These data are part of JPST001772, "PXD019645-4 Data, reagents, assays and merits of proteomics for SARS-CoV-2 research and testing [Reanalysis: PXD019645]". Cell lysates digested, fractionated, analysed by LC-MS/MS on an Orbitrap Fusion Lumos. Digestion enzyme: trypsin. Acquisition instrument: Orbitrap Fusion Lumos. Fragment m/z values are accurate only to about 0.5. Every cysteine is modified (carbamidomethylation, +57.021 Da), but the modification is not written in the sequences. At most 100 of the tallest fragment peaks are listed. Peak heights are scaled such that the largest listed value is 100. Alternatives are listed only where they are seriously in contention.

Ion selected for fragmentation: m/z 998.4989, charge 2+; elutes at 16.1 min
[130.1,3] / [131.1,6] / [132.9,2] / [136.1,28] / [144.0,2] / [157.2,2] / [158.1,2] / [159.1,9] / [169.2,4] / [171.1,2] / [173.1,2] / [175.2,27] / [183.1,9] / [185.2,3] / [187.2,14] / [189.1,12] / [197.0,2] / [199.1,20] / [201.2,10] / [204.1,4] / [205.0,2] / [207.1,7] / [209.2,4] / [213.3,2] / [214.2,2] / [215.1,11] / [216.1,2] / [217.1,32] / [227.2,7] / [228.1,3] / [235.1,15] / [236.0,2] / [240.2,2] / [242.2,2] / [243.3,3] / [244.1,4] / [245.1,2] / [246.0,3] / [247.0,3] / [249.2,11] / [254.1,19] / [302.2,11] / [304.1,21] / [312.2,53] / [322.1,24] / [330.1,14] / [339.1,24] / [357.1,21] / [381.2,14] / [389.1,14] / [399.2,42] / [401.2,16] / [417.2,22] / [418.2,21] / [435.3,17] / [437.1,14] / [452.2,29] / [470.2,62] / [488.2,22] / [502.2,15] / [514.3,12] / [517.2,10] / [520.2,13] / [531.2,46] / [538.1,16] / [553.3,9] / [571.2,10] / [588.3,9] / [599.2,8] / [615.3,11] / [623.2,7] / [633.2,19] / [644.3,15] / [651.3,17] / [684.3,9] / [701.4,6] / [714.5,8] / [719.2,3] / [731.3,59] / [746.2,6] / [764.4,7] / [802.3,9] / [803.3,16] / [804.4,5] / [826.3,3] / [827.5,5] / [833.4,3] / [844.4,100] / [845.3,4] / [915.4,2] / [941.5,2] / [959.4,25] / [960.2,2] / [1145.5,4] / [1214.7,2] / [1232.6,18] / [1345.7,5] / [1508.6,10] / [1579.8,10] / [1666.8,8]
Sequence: DTLSAYISADDISILNER (99%)
Precursor error: +1.8 ppm; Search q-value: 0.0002
Peak annotations: 136.1 is immonium Y | 157.2 is y1-H2O | 175.2 is y1 | 189.1 is a2 | 199.1 is b2-H2O | 217.1 is b2 | 302.2 is a3 | 304.1 is y2 | 312.2 is b3-H2O | 330.1 is b3 | 389.1 is a4 | 399.2 is b4-H2O | 401.2 is y3-NH3 | 417.2 is b4 | 418.2 is y3 | 470.2 is b5-H2O | 488.2 is b5 | 514.3 is y4-NH3 | 531.2 is y4 | 538.1 is y9^2 | 623.2 is a6 | 633.2 is b6-H2O | 644.3 is y5 | 651.3 is b6 | 714.5 is y6-NH3 | 731.3 is y6 | 764.4 is b7 | 827.5 is y7-NH3 | 833.4 is b8-H2O | 844.4 is y7 | 845.3 is y7+i | 941.5 is y8-H2O | 959.4 is y8 | 1145.5 is y10 | 1232.6 is y11 | 1345.7 is y12 | 1579.8 is y14 | 1666.8 is y15